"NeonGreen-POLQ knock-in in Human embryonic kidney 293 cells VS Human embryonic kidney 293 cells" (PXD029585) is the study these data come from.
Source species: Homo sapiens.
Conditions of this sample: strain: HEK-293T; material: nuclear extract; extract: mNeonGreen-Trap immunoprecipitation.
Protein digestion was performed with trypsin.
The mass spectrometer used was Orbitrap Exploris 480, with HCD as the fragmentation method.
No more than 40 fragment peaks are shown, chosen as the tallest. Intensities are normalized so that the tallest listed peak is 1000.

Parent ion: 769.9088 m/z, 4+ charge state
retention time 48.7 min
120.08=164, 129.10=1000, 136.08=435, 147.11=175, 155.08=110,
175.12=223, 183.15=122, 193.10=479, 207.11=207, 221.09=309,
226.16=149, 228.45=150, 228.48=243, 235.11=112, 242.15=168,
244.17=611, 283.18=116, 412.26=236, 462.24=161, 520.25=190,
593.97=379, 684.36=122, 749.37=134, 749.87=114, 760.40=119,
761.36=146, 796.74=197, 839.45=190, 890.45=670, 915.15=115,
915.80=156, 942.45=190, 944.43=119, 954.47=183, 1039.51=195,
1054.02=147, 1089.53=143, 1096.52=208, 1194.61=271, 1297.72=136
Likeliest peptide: GYLGAVKPLAGAAGAPGKGSEKGPPNGMMPAPK
Confidence: 0.99
Not ruled out: none
Modified residues: none | Elemental formula: C136H222N38O39S2 | Error: +2.0 ppm | Share of listed intensity explained: 79% | Bonds covered: 16 of 32 | Species: Homo sapiens | Neutral mass: 3075.606 Da
Fragment assignments: 147.11 y1; 244.17 y2; 412.26 y4; 942.45 y9; 1039.51 y10; 520.25 y10²⁺; 1096.52 y11; 749.37 y15²⁺; 890.45 y18²⁺; 593.97 y18³⁺; 954.47 y20²⁺; 1054.02 y23²⁺; 1089.53 y24²⁺; 1194.61 y26²⁺; 796.74 y26³⁺; 839.45 y27³⁺; 915.15 y30³⁺; 221.09 b2; 462.24 b5; 1297.72 b15; 129.10 y1-H2O; 226.16 y2-H2O; 193.10 a2; 155.08 internal PG; 242.15 internal LGA; 283.18 internal PGK; 136.08 imm. Y